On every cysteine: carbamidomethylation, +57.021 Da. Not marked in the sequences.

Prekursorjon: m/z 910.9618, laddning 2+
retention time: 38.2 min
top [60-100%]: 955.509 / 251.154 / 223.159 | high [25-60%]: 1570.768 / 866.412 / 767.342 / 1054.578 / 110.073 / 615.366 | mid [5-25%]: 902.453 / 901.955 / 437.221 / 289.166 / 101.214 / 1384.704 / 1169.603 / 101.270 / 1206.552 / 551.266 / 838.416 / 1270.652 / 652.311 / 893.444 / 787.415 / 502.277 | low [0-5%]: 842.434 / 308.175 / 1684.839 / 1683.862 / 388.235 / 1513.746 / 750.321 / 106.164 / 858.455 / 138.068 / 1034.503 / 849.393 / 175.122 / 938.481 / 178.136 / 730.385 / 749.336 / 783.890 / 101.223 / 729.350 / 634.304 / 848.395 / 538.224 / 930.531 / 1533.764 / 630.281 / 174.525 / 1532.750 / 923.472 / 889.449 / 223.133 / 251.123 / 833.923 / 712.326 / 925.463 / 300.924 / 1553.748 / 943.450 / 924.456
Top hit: HIGENTDVPAGDINVGGR
How sure: almost certain
PTMs: none
Calculated mass: 1819.8813 Da
Mass error: +15.2 ppm
Matched intensity: 89%
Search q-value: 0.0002
Protein: Glutamate dehydrogenase (gdhA, A0A1D2LUZ6)
Position in protein: 160-177
Assignments: 110.07 immonium H, 175.12 y1, 223.16 a2, 251.15 b2, 289.17 y3, 308.18 b3, 388.24 y4, 437.22 b4, 502.28 y5, 551.27 b5, 615.37 y6, 634.30 b6-H2O, 652.31 b6, 749.34 b7-H2O, 750.32 b7-NH3, 767.34 b7, 787.42 y8, 833.92 y17-NH3²⁺, 838.42 a8, 842.43 y17²⁺, 848.40 b8-H2O, 849.39 b8-NH3, 858.46 y9, 866.41 b8, 901.96 p-H2O²⁺, 902.45 p-NH3²⁺, 938.48 y10-NH3, 955.51 y10, 1034.50 b10, 1054.58 y11, 1169.60 y12, 1206.55 b12, 1270.65 y13, 1384.70 y14, 1513.75 y15, 1532.75 b15, 1533.76 b15 iso1, 1553.75 y16-NH3, 1570.77 y16, 1683.86 y17

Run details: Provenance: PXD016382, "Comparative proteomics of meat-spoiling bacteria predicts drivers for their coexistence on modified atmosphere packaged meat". Enzyme used for proteolysis: trypsin. Recorded with HCD fragmentation (instrument: Q Exactive HF-X).